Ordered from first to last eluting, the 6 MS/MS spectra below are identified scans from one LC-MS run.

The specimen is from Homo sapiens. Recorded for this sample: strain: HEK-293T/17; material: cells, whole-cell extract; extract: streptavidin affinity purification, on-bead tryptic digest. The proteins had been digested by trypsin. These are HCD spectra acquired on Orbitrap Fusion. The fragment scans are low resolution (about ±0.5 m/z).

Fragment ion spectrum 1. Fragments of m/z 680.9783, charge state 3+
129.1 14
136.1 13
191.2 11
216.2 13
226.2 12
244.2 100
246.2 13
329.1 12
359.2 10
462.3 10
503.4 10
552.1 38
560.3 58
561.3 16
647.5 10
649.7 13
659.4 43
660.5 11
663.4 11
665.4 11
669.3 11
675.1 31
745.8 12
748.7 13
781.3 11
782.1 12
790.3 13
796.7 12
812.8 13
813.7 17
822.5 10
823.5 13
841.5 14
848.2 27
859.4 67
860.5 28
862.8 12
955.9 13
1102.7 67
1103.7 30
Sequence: MSQCTSSTIPSSSQEKDPK, fairly high, 90%
Source protein: Nuclear receptor coactivator 3 (NCOA3, Q9Y6Q9)
Location: 766-784
Peak identities:
129.1 y(1)-H2O
191.2 a(2)
226.2 y(2)-H2O
244.2 y(2)
329.1 b(3)-H2O
359.2 y(3)
503.4 y(9)²⁺
552.1 y(10)²⁺
649.7 b(13)²⁺ or y(12)-H2O²⁺
675.1 prec-H2O³⁺
745.8 y(14)²⁺
796.7 y(15)²⁺
848.2 y(16)²⁺
955.9 y(18)²⁺
1102.7 y(10)
1103.7 y(10) isotope

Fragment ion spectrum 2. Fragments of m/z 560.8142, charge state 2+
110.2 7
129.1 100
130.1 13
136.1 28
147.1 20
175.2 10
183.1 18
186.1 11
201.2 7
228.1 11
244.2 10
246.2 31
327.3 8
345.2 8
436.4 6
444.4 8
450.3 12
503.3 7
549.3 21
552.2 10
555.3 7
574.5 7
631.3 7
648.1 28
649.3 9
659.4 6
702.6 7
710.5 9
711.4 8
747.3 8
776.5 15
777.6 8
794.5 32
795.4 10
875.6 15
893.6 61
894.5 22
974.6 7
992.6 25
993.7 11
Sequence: KVVGCSCVVVK, fairly high, 90%
Source protein: Small ribosomal subunit protein eS12 (RPS12, P25398)
Location: 102-112
Peak identities:
129.1 y(1)-H2O
147.1 y(1)
246.2 y(2)
345.2 y(3)
444.4 y(4)
552.2 prec-H2O²⁺
574.5 b(6)
659.4 b(7)-H2O
776.5 b(8)
777.6 b(8) isotope
794.5 y(8)
795.4 y(8) isotope
875.6 b(9)
893.6 y(9)
894.5 y(9) isotope
992.6 y(10)
993.7 y(10) isotope

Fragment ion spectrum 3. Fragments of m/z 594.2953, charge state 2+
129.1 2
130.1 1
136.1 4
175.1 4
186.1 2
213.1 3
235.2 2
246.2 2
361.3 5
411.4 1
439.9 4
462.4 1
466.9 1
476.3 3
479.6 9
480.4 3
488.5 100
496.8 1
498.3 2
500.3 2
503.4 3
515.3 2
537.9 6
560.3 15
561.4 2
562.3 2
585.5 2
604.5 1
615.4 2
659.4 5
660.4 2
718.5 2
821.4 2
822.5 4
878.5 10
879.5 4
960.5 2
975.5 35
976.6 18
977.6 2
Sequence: [+42.0106]-AVPGCNKDSVR, fairly high, 90%
Source protein: Protein SREK1IP1 (SREK1IP1, Q8N9Q2)
Location: 2-12
Peak identities:
175.1 y(1)
213.1 b(2)
361.3 y(3)
439.9 y(8)²⁺
476.3 y(4)
479.6 y(9)-H2O²⁺
488.5 y(9)²⁺
537.9 y(10)²⁺
821.4 y(7)
878.5 y(8)
879.5 y(8) isotope
975.5 y(9)
976.6 y(9) isotope

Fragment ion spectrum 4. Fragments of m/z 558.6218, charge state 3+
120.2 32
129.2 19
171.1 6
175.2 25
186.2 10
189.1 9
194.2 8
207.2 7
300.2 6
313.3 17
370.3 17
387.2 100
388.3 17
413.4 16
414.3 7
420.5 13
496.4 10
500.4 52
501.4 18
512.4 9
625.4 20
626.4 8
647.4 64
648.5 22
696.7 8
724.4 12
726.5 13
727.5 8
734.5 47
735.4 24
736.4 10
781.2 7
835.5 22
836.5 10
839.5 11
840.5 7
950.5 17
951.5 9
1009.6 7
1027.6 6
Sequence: LGKNPDVDTSFLPDR, high, 99%
Error: +0.9 ppm
Peak identities:
120.2 imm F
171.1 b(2)
175.2 y(1)
194.2 y(3)²⁺
207.2 b(4)²⁺
313.3 b(6)²⁺
370.3 y(3)-NH3
387.2 y(3)
388.3 y(3) isotope
413.4 b(4)
420.5 b(8)²⁺
500.4 y(4)
501.4 y(4) isotope
625.4 b(6)
626.4 b(6) isotope
647.4 y(5)
648.5 y(5) isotope
724.4 b(7)
734.5 y(6)
735.4 y(6) isotope
781.2 y(14)²⁺
835.5 y(7)
836.5 y(7) isotope
839.5 b(8)
840.5 b(8) isotope
950.5 y(8)
951.5 y(8) isotope
1009.6 b(10)-H2O
1027.6 b(10)

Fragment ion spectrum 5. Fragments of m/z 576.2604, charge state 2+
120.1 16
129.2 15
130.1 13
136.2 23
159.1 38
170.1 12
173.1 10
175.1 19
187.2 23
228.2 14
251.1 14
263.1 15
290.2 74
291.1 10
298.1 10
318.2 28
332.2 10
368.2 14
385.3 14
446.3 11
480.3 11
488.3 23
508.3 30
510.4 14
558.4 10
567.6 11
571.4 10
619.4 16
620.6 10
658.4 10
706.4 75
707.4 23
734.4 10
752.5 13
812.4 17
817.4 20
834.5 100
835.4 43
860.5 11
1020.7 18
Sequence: MWQSMCPLR, fairly high, 90%
Source protein: U5 small nuclear ribonucleoprotein 200 kDa helicase (SNRNP200, O75643)
Location: 1122-1130
Peak identities:
159.1 imm W
175.1 y(1)
290.2 a(2)
318.2 b(2)
368.2 y(3)-NH3
385.3 y(3)
446.3 b(3)
488.3 y(4)
567.6 prec-H2O²⁺
619.4 y(5)
706.4 y(6)
707.4 y(6) isotope
817.4 y(7)-NH3
834.5 y(7)
835.4 y(7) isotope
1020.7 y(8)

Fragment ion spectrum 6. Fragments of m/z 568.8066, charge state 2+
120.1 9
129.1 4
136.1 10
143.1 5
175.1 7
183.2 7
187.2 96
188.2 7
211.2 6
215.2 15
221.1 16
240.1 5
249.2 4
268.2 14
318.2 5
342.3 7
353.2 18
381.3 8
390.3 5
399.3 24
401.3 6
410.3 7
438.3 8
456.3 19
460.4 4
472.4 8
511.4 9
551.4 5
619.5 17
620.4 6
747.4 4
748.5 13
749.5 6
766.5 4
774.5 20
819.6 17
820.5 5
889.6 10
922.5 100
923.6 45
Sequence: TICAEFAILR, fairly high, 90%
Source protein: U5 small nuclear ribonucleoprotein 200 kDa helicase (SNRNP200, O75643)
Location: 1357-1366
Peak identities:
120.1 imm F
175.1 y(1)
187.2 a(2)
215.2 b(2)
318.2 b(3)
401.3 y(3)
410.3 y(7)²⁺
472.4 y(4)
619.5 y(5)
620.4 y(5) isotope
748.5 y(6)
749.5 y(6) isotope
819.6 y(7)
820.5 y(7) isotope
922.5 y(8)
923.6 y(8) isotope